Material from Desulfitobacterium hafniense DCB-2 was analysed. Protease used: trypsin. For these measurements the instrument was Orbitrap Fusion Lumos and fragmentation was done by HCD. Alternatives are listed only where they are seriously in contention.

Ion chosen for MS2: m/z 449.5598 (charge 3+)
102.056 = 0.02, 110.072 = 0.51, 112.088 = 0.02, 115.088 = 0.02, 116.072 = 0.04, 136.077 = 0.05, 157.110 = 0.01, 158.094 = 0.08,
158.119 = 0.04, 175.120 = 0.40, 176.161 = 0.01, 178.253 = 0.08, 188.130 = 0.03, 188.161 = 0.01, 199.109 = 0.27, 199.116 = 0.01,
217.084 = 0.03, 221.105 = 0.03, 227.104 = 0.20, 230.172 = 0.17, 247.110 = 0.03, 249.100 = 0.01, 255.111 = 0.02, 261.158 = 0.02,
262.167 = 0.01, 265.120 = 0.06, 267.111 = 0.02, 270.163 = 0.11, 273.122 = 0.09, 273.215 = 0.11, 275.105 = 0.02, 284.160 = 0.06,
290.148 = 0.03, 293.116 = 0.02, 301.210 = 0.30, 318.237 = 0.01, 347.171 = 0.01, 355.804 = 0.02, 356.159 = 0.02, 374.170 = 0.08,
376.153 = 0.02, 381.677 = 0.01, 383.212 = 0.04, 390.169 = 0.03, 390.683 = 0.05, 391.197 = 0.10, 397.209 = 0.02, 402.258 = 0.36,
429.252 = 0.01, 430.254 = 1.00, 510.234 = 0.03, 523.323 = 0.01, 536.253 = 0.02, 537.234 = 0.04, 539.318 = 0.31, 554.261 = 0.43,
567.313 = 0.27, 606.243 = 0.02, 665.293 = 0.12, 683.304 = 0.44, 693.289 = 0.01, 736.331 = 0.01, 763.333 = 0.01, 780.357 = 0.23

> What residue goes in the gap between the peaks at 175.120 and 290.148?
The interval measures 115.028 and matches aspartate (D), residue mass 115.027.

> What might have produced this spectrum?
  [TMT6plex]-AEHPEYTDR (prob. 99%)

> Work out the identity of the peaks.
* 102.056 = imm(E)
* 110.072 = imm(H)
* 112.088 = imm(R-NH3)
* 136.077 = imm(Y)
* 157.110 = y1-H2O
* 158.094 = y1-NH3
* 175.120 = y1
* 199.109 = int PE-CO
* 217.084 = int TD
* 227.104 = int PE
* 230.172 = cleaved tag
* 247.110 = int YT-H2O
* 249.100 = int EH-H2O
* 265.120 = int YT
* 267.111 = int EH
* 273.122 = y2-NH3
* 273.215 = a1
* 275.105 = int EY-H2O
* 284.160 = b3++
* 290.148 = y2
* 293.116 = int EY
* 301.210 = b1
* 374.170 = y3-NH3
* 381.677 = y6-H2O++
* 390.169 = int PEY
* 390.683 = y6++
* 391.197 = y3
* 397.209 = b5++
* 402.258 = a2
* 430.254 = b2
* 536.253 = y4-H2O
* 537.234 = y4-NH3
* 539.318 = a3
* 554.261 = y4
* 567.313 = b3
* 606.243 = int PEYTD
* 665.293 = y5-H2O
* 683.304 = y5
* 763.333 = y6-NH3
* 780.357 = y6

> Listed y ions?
y1, y2, y3, y4, y5 and y6.

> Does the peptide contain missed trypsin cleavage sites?
The peptide contains none.

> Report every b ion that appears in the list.
b1, b2, b3 and b5.

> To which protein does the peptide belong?
Lysine--tRNA ligase (lysS, B8FZE8), residues 386 to 394.